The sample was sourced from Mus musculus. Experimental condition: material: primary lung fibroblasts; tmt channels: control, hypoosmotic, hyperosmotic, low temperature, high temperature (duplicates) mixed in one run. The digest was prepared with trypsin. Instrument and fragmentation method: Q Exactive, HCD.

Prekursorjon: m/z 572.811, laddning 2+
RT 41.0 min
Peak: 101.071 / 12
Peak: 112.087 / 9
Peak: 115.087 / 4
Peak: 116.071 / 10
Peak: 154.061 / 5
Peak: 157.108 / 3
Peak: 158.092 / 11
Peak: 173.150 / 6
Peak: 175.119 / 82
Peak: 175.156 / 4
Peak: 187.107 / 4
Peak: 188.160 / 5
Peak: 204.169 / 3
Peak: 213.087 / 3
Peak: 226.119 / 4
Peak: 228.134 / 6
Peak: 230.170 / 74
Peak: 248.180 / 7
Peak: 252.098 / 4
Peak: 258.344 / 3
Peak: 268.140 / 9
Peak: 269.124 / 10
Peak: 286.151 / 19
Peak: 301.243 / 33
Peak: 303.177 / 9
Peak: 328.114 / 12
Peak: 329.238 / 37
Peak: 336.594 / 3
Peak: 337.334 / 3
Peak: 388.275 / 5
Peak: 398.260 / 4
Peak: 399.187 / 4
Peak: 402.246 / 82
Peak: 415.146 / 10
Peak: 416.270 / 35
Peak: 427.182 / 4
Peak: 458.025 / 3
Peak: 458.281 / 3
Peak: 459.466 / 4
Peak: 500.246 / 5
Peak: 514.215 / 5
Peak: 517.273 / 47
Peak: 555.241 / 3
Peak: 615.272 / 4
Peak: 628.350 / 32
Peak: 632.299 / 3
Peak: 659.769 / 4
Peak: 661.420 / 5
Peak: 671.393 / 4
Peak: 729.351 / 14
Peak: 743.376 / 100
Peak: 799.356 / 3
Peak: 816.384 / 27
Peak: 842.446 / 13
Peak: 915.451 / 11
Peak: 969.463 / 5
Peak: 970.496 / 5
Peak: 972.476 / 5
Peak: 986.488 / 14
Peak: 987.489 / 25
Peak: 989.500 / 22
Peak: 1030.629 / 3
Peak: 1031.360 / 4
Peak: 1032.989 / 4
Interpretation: (tmt)-VSPDDVQR (0.99)
Formula: C45[13C]4H82N13[15N]O17
Share of listed intensity explained: 77%
Bond coverage: 7 of 7
From protein: Interferon-induced, double-stranded RNA-activated protein kinase (Eif2ak2, Q03963)
Organism: Mus musculus
Assignments: 101.071 is Imm-Q, 112.087 is Imm-R-NH3, 157.108 is y1-H2O, 158.092 is y1-NH3, 175.119 is y1, 213.087 is internal PD, 228.134 is internal VQ, 230.170 is intact tag, 286.151 is y2-NH3, 301.243 is a1, 303.177 is y2, 328.114 is internal PDD, 329.238 is b1, 388.275 is a2, 398.260 is b2-H2O, 402.246 is y3, 415.146 is internal SPDD, 416.270 is b2, 427.182 is internal PDDV, 500.246 is y4-NH3, 517.273 is y4, 555.241 is internal PDDVQ, 615.272 is y5-NH3, 628.350 is b4, 632.299 is y5, 729.351 is y6, 743.376 is b5, 799.356 is y7-NH3, 816.384 is y7, 842.446 is b6, 970.496 is b7